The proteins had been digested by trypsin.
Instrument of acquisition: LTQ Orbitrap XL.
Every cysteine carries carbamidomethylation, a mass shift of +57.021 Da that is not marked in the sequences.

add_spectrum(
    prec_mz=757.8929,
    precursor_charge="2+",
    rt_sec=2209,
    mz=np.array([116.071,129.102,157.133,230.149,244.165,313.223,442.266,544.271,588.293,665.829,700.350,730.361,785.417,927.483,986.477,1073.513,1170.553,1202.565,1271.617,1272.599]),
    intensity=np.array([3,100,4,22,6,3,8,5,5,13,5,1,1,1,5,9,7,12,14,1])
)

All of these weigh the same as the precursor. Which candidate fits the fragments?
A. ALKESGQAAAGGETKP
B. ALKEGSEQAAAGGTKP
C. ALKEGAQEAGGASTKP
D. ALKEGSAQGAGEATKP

The answer is A. Matched b and y ions: 15 for A, 10 for B, 10 for C and 12 for D.

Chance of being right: 0.98
Annotated peaks: y1 at 116.071; y2 at 244.165; y6 at 588.293; y8 at 730.361; y11 at 986.477; y12 at 1073.513; y13 at 1202.565; y14(2+) at 665.829; b3 at 313.223; b4 at 442.266; b8 at 785.417; b10 at 927.483; b13 at 1170.553; b14 at 1271.617; b15(2+) at 700.350; a2 at 157.133; int(TK) at 230.149